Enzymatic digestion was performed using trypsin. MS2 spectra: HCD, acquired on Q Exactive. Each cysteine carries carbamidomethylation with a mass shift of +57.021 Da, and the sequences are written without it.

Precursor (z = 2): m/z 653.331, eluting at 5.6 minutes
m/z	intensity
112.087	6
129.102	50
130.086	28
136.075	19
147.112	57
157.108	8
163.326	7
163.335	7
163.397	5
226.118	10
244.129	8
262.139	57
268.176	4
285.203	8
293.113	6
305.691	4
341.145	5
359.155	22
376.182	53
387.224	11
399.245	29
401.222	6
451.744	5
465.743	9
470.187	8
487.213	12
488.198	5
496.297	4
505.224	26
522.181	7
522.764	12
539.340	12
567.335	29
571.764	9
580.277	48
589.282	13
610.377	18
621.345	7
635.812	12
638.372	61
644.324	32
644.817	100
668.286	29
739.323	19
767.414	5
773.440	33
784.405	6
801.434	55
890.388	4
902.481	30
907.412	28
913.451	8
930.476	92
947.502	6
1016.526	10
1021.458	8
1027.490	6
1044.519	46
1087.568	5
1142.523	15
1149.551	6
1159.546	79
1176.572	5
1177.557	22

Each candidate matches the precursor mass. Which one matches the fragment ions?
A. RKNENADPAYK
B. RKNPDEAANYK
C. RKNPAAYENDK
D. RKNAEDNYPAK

Candidate C. Compare the matched b and y ions: 8 for A, 9 for B, 22 for C and 8 for D.

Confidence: firm, 99%
Explained peaks:
* 644.817 = precursor-NH3++
* 930.476 = b8
* 1159.546 = b10
* 638.372 = b6
* 147.112 = y1
* 262.139 = y2
* 801.434 = b7
* 376.182 = y3
* 129.102 = y1-H2O
* 580.277 = b10++
* 1044.519 = b9
* 773.440 = a7
* 644.324 = precursor-H2O++
* 902.481 = a8
* 668.286 = y5
* 399.245 = b3
* 567.335 = b5
* 130.086 = y1-NH3
* 907.412 = y8
* 505.224 = y4
* 359.155 = y3-NH3
* 739.323 = y6
* 136.075 = Y immonium
* 610.377 = a6
* 1142.523 = b10-NH3
* 522.764 = b9++
* 539.340 = a5
* 487.213 = y4-H2O
* 1016.526 = a9
* 571.764 = b10-NH3++
* 465.743 = b8++
* 285.203 = b2
* 1021.458 = y9
* 244.129 = y2-H2O
* 913.451 = b8-NH3
* 621.345 = b6-NH3
* 522.181 = int YEND
* 401.222 = b7++
* 1027.490 = b9-NH3
* 1149.551 = y10
* 293.113 = int YE
* 112.087 = R-NH3 immonium
* 784.405 = b7-NH3
* 488.198 = y4-NH3
* 496.297 = b4
* 890.388 = y8-NH3
* 268.176 = b2-NH3